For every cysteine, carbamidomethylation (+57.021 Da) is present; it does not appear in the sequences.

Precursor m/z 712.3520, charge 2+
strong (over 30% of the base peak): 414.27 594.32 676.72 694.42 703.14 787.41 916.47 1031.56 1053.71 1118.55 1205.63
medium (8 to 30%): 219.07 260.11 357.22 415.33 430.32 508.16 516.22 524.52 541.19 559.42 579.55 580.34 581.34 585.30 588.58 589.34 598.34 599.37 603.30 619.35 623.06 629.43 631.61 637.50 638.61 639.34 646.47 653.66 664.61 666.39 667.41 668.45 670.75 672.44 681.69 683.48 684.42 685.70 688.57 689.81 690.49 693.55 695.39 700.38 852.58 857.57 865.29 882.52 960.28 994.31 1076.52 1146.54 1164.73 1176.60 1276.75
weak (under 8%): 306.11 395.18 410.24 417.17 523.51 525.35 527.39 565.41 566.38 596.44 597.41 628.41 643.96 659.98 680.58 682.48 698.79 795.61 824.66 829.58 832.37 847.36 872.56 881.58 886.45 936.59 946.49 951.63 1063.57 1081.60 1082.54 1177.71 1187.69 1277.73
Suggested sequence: FASSDEDIEAVLK 99%
Mods: none; Chemical formula: C62H98N14O24; Theoretical neutral mass: 1422.6878 Da; Precursor mass error: +1.1 ppm; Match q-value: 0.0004; Termini: one end was not made by the enzyme; Order taken from the database: A10-V11, L12-K13
Annotated peaks:
219.07 b2
260.11 y2
306.11 b3
430.32 y4
508.16 b5
559.42 y5
594.32 y11-H2O^2
603.30 y11^2
672.44 y6
703.14 p-H2O^2
787.41 y7
847.36 b8-H2O
865.29 b8
916.47 y8
994.31 b9
1031.56 y9
1118.55 y10
1146.54 b11-H2O
1187.69 y11-H2O
1205.63 y11
1276.75 y12

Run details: Organism of origin: Bacillus subtilis subsp. subtilis str. 168. Recorded for this sample: strain: 168 trp+; material: cells (intracellular proteins); extract: Lys-C digest; method: LTQ Orbitrap Elite, CID. Acquired with CID fragmentation. The fragment scans are low resolution (about ±0.5 m/z).